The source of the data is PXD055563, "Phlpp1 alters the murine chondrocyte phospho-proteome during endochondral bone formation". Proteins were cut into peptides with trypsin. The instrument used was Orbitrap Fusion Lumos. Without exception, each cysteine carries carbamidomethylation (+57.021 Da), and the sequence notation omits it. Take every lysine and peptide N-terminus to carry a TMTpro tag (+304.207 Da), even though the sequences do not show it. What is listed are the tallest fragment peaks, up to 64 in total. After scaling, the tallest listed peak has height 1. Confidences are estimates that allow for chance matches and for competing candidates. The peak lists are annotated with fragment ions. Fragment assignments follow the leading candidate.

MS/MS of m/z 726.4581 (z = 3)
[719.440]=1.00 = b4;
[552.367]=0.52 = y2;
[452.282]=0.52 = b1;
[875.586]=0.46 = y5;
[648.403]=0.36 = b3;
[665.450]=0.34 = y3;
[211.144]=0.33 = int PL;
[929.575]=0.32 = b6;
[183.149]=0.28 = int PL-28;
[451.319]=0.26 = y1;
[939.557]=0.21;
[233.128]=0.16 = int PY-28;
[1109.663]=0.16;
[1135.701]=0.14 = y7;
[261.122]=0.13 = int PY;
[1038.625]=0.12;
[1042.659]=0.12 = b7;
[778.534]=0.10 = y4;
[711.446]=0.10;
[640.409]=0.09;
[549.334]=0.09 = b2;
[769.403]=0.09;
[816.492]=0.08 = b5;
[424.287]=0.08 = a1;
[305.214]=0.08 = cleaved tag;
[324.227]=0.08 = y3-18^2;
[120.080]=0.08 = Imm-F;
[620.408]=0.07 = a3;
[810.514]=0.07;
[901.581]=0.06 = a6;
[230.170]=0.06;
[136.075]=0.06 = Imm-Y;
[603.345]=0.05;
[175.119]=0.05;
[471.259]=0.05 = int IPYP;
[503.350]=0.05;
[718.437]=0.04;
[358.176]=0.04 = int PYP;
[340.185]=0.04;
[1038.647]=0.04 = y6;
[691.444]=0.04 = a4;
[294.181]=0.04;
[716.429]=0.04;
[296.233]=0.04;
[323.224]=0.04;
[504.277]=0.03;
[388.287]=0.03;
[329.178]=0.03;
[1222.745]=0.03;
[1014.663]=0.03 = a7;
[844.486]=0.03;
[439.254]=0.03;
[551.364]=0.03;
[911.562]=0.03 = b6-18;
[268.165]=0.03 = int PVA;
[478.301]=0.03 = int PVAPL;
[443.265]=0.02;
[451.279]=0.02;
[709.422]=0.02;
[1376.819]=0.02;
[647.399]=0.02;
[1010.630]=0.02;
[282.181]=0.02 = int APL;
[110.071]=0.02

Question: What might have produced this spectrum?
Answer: FPVAPLIPYPLITK - confident, 99%

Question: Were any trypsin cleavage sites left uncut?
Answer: No site was missed.

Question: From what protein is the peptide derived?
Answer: RNA-binding protein 25 (Rbm25, B2RY56), residues 247 to 260.

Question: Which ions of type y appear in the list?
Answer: y1, y2, y3, y4, y5, y6 and y7.